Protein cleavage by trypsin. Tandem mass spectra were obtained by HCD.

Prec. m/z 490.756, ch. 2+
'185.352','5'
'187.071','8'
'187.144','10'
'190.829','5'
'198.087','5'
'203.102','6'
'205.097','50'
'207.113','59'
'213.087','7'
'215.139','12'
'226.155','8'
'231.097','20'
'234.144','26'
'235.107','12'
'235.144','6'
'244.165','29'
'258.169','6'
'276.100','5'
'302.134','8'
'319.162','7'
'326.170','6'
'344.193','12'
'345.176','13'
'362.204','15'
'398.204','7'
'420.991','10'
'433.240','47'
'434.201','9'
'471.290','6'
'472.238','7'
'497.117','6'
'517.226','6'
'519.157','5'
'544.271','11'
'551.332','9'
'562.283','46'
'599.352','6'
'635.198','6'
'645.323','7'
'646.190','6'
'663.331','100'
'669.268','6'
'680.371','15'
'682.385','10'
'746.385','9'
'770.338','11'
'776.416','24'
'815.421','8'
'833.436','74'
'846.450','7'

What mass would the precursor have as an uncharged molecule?
979.497 Da, where the mass equals 2 times (m/z − 1.00728).

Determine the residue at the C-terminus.
The residue is lysine (K).

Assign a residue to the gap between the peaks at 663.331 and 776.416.
Observed difference: 113.085. Matching residue: leucine or isoleucine (L/I). Residue mass: 113.084.

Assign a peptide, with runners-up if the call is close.
FGLTEAQSK
Probability correct: 99%

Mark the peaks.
{"internal LT-CO": 187.144, "internal TE-CO": 203.102, "b2": 205.097, "internal TE-H2O": 213.087, "internal LT": 215.139, "internal TE": 231.097, "y2": 234.144, "internal TEA": 302.134, "y3-H2O": 344.193, "y3-NH3": 345.176, "y3": 362.204, "y4": 433.240, "y5-H2O": 544.271, "y5": 562.283, "y6-H2O": 645.323, "y6": 663.331, "y7": 776.416, "y8-H2O": 815.421, "y8": 833.436}

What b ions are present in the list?
b2.

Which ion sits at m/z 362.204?
The identity of the m/z 362.204 peak is y3: the last 3 residues (QSK), charge 1+.